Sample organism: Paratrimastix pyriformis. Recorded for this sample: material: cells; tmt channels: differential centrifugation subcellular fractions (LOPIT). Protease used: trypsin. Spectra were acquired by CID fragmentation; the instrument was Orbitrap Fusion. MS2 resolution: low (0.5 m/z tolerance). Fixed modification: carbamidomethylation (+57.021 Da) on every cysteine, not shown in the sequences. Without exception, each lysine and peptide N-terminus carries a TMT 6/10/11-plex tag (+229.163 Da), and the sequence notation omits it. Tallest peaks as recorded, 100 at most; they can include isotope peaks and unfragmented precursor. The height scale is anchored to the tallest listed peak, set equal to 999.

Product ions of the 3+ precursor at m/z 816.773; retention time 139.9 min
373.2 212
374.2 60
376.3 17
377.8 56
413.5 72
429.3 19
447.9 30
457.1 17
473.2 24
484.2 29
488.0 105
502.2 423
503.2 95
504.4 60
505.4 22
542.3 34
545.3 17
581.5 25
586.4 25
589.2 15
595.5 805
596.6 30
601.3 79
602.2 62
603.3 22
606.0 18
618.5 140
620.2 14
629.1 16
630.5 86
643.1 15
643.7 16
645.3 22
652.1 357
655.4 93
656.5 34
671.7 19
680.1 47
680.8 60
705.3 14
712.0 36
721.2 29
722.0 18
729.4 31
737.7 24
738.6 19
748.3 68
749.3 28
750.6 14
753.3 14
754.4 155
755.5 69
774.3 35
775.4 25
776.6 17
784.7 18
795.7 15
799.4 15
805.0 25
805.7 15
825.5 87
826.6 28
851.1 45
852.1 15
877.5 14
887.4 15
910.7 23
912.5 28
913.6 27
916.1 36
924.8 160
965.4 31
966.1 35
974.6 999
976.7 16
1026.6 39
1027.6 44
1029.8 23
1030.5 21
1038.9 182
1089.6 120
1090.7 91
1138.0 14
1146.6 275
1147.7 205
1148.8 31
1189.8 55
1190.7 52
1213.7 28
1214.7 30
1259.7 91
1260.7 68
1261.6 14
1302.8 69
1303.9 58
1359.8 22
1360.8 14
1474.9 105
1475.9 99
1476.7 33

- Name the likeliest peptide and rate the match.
  AGALLVASNYIGDPEFVEPTR (confidence 0.99)

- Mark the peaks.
  y3 at 373.2, y3 isotope at 374.2, y8++ at 488.0, y4 at 502.2, y4 isotope at 503.2, b4 at 542.3, b10++ at 595.5, y5 at 601.3, y11++ at 630.5, b11++ at 652.1, b5 at 655.4, b5 isotope at 656.5, y12++ at 712.0, y6 at 748.3, y6 isotope at 749.3, b6 at 754.4, b6 isotope at 755.5, b7 at 825.5, b7 isotope at 826.6, b15++ at 851.1, b8 at 912.5, b16++ at 924.8, y8 at 974.6, b9 at 1026.6, b18++ at 1038.9, y9 at 1089.6, y9 isotope at 1090.7, y10 at 1146.6, y10 isotope at 1147.7, b10 at 1189.8, b10 isotope at 1190.7, y11 at 1259.7, y11 isotope at 1260.7, b11 at 1302.8, b11 isotope at 1303.9, b12 at 1359.8, b12 isotope at 1360.8, b13 at 1474.9, b13 isotope at 1475.9

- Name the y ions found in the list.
  y3, y4, y5, y6, y8, y9, y10, y11 and y12.